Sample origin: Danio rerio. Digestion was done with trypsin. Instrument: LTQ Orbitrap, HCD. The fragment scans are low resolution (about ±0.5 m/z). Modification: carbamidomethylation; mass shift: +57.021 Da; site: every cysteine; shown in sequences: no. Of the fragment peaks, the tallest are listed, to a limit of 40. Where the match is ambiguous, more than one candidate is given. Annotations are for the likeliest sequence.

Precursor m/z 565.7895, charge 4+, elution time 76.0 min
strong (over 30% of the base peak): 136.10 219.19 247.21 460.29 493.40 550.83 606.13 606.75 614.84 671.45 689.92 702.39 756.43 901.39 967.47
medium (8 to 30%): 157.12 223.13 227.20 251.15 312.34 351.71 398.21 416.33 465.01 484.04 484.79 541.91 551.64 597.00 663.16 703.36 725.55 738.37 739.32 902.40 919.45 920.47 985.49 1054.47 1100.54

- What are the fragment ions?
  136.10 immonium Y; 223.13 a2+; 251.15 b2+; 351.71 y6++; 398.21 b3+; 416.33 y3+; 460.29 b8++; 465.01 y8++; 493.40 y9++; 541.91 y10-H2O++; 550.83 y10++; 614.84 y11++; 671.45 y12++; 702.39 y6+; 703.36 y6+ 13C; 738.37 b7-H2O+; 756.43 b7+; 919.45 b8+; 920.47 b8+ 13C; 967.47 y9-H2O+; 985.49 y9+; 1100.54 y10+

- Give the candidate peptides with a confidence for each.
  IHFLGTSYLQDGPEGNDIRK
Probability correct: 0.99

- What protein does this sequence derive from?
  AMP deaminase (ampd1, Q6P3G5), residues 669 to 688.

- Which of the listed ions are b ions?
  b2, b3, b7 and b8.

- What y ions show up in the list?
  y3, y6, y8, y9, y10, y11 and y12.

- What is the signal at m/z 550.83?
  m/z 550.83 is y10++: the last 10 residues (DGPEGNDIRK), charge 2+.